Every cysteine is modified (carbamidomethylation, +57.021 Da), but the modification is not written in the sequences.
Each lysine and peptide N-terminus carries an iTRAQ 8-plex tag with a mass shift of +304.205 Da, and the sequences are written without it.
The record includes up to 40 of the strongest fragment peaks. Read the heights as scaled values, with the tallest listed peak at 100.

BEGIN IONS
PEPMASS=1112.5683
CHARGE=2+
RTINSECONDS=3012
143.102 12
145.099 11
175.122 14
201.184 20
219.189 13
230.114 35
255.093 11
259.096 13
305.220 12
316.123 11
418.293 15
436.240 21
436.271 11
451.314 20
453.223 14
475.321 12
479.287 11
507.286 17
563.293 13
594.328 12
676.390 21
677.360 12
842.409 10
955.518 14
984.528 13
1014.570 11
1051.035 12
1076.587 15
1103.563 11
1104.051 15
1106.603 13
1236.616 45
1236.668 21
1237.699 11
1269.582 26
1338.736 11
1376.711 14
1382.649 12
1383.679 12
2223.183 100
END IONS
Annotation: y1 (175.12); y3 (453.22); y11 (1269.58); y12 (1382.65); b2 (507.29); b3 (594.33); b6 (955.52); b4-H2O (677.36); b11-H2O (1383.68); a2 (479.29); prec-H2O 2+ (1103.56); prec-NH3 2+ (1104.05)
What it could be: {"MASTFIGNSTSIQEMFR": "90%"}
Precursor mass error: +11.2 ppm
Observed mass: 2223.122 Da

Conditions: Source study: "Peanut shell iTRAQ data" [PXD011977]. The sample material stems from Arachis hypogaea. The sample: run type: fraction series; material: shell; extract: high-pH reversed-phase peptide fraction; itraq channels: mixed treatment conditions. Digestion: trypsin. Acquisition instrument: TripleTOF 5600.